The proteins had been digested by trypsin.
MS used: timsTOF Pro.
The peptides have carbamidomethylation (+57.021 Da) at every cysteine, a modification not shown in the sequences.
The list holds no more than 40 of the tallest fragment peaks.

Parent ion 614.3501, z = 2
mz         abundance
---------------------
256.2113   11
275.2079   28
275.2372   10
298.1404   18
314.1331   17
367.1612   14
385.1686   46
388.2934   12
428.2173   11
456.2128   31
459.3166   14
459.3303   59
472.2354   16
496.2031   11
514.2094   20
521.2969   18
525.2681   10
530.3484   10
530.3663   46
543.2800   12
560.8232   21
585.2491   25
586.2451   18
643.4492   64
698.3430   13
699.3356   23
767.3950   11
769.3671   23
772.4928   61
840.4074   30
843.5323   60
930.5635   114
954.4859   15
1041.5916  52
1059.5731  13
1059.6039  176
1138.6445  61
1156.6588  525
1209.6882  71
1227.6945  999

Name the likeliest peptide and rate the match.
APESAEIAALKK [high]

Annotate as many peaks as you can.
275.2079 -> y_2; 298.1404 -> b_3; 314.1331 -> internal-PES; 367.1612 -> b_4-18; 385.1686 -> b_4; 388.2934 -> y_3; 428.2173 -> a_5; 456.2128 -> b_5; 459.3303 -> y_4; 521.2969 -> y_10-18^2; 530.3663 -> y_5; 585.2491 -> b_6; 643.4492 -> y_6; 698.3430 -> b_7; 769.3671 -> b_8; 772.4928 -> y_7; 840.4074 -> b_9; 843.5323 -> y_8; 930.5635 -> y_9; 1041.5916 -> y_10-18; 1059.6039 -> y_10; 1138.6445 -> y_11-18; 1156.6588 -> y_11; 1227.6945 -> precursor

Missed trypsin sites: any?
Count: 1. Location: after K11.

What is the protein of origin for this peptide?
NAD(P) transhydrogenase subunit alpha part 1 (CCNA_03414, A0A0H3CC88), residues 79 to 90.